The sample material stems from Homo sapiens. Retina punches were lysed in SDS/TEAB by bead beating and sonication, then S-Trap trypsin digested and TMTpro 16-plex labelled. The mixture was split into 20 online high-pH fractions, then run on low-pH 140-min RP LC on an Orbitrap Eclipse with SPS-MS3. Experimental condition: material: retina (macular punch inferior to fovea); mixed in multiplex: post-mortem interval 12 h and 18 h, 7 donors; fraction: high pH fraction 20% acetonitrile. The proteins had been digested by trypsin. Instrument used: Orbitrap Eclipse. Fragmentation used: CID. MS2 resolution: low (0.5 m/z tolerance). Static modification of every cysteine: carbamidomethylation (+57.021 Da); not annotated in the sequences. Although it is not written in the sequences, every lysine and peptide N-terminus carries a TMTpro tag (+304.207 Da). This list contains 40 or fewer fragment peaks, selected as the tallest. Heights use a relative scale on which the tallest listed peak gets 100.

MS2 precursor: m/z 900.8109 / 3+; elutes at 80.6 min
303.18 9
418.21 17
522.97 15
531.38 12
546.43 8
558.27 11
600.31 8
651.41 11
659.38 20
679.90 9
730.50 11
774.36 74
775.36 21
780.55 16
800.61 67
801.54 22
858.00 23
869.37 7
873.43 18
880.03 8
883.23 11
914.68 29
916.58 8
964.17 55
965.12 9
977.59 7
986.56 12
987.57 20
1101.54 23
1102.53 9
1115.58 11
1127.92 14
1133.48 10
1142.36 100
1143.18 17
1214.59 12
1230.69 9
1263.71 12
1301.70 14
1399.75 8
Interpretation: QILAADAGADAGQLDLVDQIDQR [firm, 99%]
PTMs: only the fixed ones; Calculated mass: 2699.4051 Da; Precursor error: +2.1 ppm; Share of listed intensity explained: 79%; Bonds covered: 19 of 22; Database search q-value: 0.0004; From protein: Zinc finger and BTB domain-containing protein 7A (ZBTB7A, O95365); Residues: 130-152
Peak assignments: y2 303.18; y3 418.21; b8++ 522.97; y4 531.38; b2 546.43; b11++ 651.41; y5 659.38; b12++ 679.90; b4 730.50; y6 774.36; y6 isotope 775.36; b14++ 800.61; y7 873.43; b16++ 914.68; b6 916.58; b17++ 964.17; y8 986.56; b7 987.57; y9 1101.54; y9 isotope 1102.53; b9 1115.58; b20++ 1142.36; y10 1214.59; b10 1230.69; b22++ 1263.71; b11 1301.70; y12 1399.75